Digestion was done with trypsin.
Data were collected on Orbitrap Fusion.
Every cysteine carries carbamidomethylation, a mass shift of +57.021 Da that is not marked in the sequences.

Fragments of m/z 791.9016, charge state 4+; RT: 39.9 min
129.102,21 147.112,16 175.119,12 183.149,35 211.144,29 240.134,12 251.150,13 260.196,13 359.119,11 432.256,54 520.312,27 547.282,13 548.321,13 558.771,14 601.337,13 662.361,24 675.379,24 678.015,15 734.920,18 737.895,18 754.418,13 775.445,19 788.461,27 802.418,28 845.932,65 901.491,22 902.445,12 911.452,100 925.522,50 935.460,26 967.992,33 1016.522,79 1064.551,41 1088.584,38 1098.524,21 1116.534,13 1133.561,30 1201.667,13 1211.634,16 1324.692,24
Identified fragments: {"y1 +R": 175.119, "y4 +GVT": 432.256, "y5 +D": 547.282, "y6 +K": 675.379, "y7 +I": 788.461, "y8 +H": 925.522, "y9 +Y": 1088.584, "y10 +L": 1201.667, "y10^2": 601.337, "y12^2 +CL": 737.895, "y13^2 +E": 802.418, "y14^2 +S": 845.932, "y15^2 +M": 911.452, "y16^2 +L": 967.992, "y17^2 +P": 1016.522, "y17^3": 678.015, "b5": 548.321, "b6 +N": 662.361, "b7 +L": 775.445, "b10 +NED": 1133.561, "y15-H2O^2": 902.445, "b10-NH3": 1116.534, "b10-NH3^2": 558.771, "int. PL-CO": 183.149, "int. PL": 211.144, "int. HL": 251.150, "int. NED": 359.119}
Rank 1: TPHLVNLNEDPLMSECLLYHIKDGVTR
Posterior probability: 0.99
Modified residues: only the fixed ones | Precursor mass error: -0.7 ppm | Bond coverage: 17 of 26 | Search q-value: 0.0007 | Protein: Kinesin-like protein KIF1C (KIF1C, O43896) | Residues: 498-524 | Neutral mass: 3163.577 Da